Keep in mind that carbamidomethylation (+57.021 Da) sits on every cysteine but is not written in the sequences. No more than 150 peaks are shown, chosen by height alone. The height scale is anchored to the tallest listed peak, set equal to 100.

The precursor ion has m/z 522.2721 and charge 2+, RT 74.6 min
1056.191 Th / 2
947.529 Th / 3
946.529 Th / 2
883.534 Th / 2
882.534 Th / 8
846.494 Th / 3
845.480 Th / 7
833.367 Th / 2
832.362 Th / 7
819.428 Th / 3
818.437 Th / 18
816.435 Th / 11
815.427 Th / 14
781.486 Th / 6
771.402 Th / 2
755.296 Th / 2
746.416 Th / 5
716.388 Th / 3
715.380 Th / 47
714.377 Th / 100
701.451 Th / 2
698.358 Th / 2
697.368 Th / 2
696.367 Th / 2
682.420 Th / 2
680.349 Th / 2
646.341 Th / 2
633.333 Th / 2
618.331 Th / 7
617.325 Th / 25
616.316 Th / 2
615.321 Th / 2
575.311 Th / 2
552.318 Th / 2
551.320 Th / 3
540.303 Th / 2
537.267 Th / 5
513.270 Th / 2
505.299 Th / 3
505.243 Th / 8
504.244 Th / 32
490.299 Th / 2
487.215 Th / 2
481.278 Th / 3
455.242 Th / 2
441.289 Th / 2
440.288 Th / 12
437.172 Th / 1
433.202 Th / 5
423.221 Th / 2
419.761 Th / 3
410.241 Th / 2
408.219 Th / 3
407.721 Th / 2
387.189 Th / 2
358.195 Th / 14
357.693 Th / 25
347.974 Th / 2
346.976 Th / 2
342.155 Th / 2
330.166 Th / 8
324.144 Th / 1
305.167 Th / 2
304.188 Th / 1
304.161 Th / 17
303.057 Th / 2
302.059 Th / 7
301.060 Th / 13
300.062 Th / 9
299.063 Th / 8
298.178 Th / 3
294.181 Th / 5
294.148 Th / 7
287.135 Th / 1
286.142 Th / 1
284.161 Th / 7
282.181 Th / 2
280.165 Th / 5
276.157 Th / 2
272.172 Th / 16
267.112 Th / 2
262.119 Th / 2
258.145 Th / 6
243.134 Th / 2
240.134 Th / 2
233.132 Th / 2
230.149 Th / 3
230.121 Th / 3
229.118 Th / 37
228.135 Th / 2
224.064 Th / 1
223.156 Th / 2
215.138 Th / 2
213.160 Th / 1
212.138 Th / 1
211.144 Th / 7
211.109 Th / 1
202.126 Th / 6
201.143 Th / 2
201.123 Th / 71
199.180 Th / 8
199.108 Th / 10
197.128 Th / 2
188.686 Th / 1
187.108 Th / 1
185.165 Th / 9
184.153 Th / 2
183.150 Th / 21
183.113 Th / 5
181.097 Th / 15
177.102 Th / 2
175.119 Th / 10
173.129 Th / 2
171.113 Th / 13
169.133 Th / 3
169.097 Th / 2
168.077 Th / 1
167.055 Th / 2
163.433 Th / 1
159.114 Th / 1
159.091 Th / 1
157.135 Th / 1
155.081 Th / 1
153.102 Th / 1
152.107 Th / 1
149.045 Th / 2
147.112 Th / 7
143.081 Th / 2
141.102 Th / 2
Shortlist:
- DLTPIAEER (99%)
Formula: C44H74N12O17
Cleavages seen: 7 of 8
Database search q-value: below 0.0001
From protein: Putative formyltransferase (Bd1681, Q6MMF2)
Position in protein: 44-52
Measured neutral mass: 1042.530 Da
Order taken from the database: D1-L2
Fragment assignments: int(TP-28) 171.113, y1 175.119, int(TP-18) 181.097, int(PI-28) 183.150, int(PI-28)+i 184.153, int(LT-18) 197.128, int(TP) 199.108, a2 201.123, a2+i 202.126, b2-18 211.109, int(PI) 211.144, int(LT) 215.138, b2 229.118, b2+i 230.121, int(PIA) 282.181, y2-17 287.135, y2 304.161, y2+i 305.167, b3 330.166, y6^2 357.693, y6^2+i 358.195, y7^2 408.219, y3 433.202, y4-17 487.215, y4 504.244, y4+i 505.243, parent-18^2 513.270, b5 540.303, y5 617.325, y5+i 618.331, y6-18 696.367, y6 714.377, y6+i 715.380, y6+2i 716.388, y7 815.427, y7+i 816.435

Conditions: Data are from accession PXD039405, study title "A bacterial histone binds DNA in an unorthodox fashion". Sample details: organism: Bdellovibrio bacteriovorus; material: cells; extract: whole cell extract; method: Q Exactive, HCD, 120 min gradient. Protein digestion was performed with trypsin. How were the ions fragmented? By HCD.